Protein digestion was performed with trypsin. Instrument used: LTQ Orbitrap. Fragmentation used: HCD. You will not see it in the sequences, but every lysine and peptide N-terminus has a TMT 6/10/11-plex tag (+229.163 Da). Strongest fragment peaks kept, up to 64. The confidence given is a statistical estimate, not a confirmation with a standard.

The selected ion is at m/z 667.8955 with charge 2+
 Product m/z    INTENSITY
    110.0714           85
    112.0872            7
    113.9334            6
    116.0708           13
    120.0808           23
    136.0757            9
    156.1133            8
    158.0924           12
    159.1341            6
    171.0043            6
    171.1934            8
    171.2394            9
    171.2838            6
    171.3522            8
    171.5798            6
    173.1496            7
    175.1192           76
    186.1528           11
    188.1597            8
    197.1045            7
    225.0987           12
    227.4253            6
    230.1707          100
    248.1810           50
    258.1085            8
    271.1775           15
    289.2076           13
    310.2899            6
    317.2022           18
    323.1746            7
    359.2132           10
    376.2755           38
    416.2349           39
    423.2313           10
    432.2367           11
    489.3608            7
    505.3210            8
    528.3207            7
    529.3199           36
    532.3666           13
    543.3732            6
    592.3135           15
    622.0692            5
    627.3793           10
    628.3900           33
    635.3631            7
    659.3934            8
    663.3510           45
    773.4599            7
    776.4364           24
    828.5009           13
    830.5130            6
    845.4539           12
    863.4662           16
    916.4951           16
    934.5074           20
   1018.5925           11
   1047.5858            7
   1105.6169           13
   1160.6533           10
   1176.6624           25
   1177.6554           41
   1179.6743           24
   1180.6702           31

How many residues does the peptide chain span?
11 residues in total.

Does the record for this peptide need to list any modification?
No, there is none to report.

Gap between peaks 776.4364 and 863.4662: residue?
The gap equals 87.0298 and corresponds to serine (S), which has a residue mass of 87.0320.

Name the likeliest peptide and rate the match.
1. SSTSALSAILR (99%)

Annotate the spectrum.
immonium R-NH3	112.0872
y1-NH3	158.0924
y1	175.1192
cleaved tag	230.1707
y2-NH3	271.1775
a1	289.2076
b1	317.2022
b4	592.3135
b5	663.3510
b6	776.4364
y8	830.5130
b7-H2O	845.4539
b7	863.4662
b8-H2O	916.4951
b8	934.5074
y10	1018.5925
b9	1047.5858

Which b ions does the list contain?
b1, b4, b5, b6, b7, b8 and b9.